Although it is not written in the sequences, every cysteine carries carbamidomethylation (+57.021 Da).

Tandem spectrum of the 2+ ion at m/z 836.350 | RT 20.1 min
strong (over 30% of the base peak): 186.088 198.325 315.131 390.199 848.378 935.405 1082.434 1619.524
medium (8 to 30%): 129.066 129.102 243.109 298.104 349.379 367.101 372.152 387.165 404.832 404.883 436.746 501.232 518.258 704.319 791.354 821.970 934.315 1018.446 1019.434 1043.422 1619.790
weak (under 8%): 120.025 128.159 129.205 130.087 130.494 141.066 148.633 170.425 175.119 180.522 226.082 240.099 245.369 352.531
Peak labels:
- y3, 390.20
- y4, 518.26
- y6, 704.32
- y7, 791.35
- y8, 848.38
- y9, 935.41
- y10, 1082.43
- b2, 186.09
- b3, 315.13
- y1-H2O, 129.10
- y1-NH3, 130.09
- y4-NH3, 501.23
- y10-CH4SO, 1018.45
- b3-NH3, 298.10
- int. QN, 243.11
- int. NEQ, 372.15
Candidate: ANEQFM[Oxidation]SGSGEQNEK
Assignment confidence: confident
Modified residues: oxidation on M6
Molecular formula: C66H102N20O29S
Intensity explained: 56%
Residues the ladder does not order: A1-N2, Q4-F5, G10-E11, N13-K15

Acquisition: Material from Schistosoma mansoni was analysed. The study maps the proteins of the esophagus and gut of adult Schistosoma mansoni to find vaccine candidates targeted by protective immunity. Dissected esophageal fragments and male heads were compared by shotgun proteomics with the posterior third of the male body, used as a reference proteome for relative quantification. The sample: material: esophageal fragment; time: adult, 45 days after mouse infection. Proteins were subjected to digestion with trypsin.